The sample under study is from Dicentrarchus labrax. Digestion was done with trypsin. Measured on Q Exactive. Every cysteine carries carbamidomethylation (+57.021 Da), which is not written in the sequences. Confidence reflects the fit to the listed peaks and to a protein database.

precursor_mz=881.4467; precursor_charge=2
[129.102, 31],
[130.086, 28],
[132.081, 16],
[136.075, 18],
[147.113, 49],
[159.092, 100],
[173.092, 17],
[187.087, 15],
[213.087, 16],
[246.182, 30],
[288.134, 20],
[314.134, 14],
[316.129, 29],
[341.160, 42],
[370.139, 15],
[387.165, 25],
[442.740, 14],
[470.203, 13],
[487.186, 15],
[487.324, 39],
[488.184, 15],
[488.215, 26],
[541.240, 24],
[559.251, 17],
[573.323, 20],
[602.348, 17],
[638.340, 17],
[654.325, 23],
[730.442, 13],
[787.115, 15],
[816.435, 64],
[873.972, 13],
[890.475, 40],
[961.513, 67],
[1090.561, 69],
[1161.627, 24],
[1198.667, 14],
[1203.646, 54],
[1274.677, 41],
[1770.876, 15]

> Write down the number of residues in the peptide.
Residue count: 16.

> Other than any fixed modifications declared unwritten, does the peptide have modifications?
No modification to report.

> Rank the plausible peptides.
- ATWEALEACKDAGLVK 99%

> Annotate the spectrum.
{"159.092": "Imm-W", "1090.561": "y10+", "961.513": "y9+", "1203.646": "y11+", "147.113": "y1+", "341.160": "b3-H2O+", "1274.677": "y12+", "890.475": "y8+", "487.324": "y5+", "129.102": "y1-H2O+", "246.182": "y2+", "316.129": "internal-WE", "130.086": "y1-NH3+", "488.215": "b4+", "387.165": "internal-WEA", "541.240": "b5-H2O+", "654.325": "b6-H2O+", "288.134": "internal-TW", "559.251": "b5+", "602.348": "y6+", "173.092": "b2+", "470.203": "b4-H2O+", "730.442": "y7+"}